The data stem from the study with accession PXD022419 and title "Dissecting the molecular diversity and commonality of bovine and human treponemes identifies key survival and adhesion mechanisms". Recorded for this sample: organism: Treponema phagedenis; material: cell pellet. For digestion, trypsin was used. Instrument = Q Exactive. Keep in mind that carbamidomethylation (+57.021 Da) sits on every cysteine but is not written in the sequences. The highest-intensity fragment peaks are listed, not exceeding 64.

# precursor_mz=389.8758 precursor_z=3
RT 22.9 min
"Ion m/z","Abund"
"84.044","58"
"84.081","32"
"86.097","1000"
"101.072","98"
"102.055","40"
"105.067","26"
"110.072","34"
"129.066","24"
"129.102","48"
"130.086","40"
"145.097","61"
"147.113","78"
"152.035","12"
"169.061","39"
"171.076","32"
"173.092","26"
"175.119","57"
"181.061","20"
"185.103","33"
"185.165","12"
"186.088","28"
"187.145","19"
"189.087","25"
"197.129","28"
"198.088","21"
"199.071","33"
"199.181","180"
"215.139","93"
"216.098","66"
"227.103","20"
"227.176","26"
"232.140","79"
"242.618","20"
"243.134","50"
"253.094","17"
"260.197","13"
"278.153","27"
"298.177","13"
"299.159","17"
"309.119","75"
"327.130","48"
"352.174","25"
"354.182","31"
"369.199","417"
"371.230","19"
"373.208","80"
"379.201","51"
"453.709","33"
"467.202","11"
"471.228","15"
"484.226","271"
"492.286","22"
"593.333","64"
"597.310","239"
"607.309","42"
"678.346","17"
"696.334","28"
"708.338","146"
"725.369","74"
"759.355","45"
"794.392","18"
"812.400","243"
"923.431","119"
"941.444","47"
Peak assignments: 175.12 y1; 232.14 y2; 369.20 y3; 185.10 y3(2+); 484.23 y4; 242.62 y4(2+); 597.31 y5; 299.16 y5(2+); 725.37 y6; 812.40 y7; 941.44 y8; 471.23 y8(2+); 227.18 b2; 352.17 y3-NH3; 467.20 y4-NH3; 708.34 y6-NH3; 354.18 y6-H2O(2+); 794.39 y7-H2O; 923.43 y8-H2O; 199.18 a2; 198.09 internal-SQ-H2O; 215.14 internal-IE-CO; 216.10 internal-SQ; 243.13 internal-IE; 253.09 internal-DH; 84.04 immonium E-H2O; 86.10 immonium L/I; 101.07 immonium Q; 102.06 immonium E; 110.07 immonium H
Rank 1: IIESQIDHGR [99%]
Intensity explained: 75%
Backbone bonds with an ion: 8 of 9
Protein match: Translation initiation factor IF-2 (infB, A0AAE6IRQ9)
Location: 560-569
Measured neutral mass: 1166.606 Da